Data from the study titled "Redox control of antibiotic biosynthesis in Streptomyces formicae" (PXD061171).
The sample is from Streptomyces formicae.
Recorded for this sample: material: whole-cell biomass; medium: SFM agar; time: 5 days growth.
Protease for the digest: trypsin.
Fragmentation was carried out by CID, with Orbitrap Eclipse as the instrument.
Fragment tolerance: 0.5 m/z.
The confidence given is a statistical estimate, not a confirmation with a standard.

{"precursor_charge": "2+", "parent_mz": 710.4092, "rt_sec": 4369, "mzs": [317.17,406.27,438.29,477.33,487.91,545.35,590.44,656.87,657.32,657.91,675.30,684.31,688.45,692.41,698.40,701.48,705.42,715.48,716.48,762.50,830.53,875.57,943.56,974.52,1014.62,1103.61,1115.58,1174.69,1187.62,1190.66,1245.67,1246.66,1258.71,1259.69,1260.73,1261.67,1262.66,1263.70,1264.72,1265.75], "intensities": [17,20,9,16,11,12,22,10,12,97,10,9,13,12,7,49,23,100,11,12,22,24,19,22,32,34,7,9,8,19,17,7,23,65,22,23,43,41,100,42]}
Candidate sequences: {"[+304.2071]-TAIDGLVEAAR": "99%"}
Modifications: a TMTpro tag on the N-terminus
Calculated mass: 1418.8054 Da
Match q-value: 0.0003
Taxon: Streptomyces formicae
Precursor neutral mass: 1418.804 Da
Order not shown by the fragments: none
Fragment annotation: y3+ at 317.17, b1+ at 406.27, b2+ at 477.33, y5+ at 545.35, b3+ at 590.44, y7-NH3+ at 698.40, precursor-H2O++ at 701.48, b4+ at 705.42, y7+ at 715.48, y7+ 13C at 716.48, b5+ at 762.50, y8+ at 830.53, b6+ at 875.57, y9+ at 943.56, b7+ at 974.52, y10+ at 1014.62, b8+ at 1103.61, b9+ at 1174.69, b10+ at 1245.67, b10+ 13C at 1246.66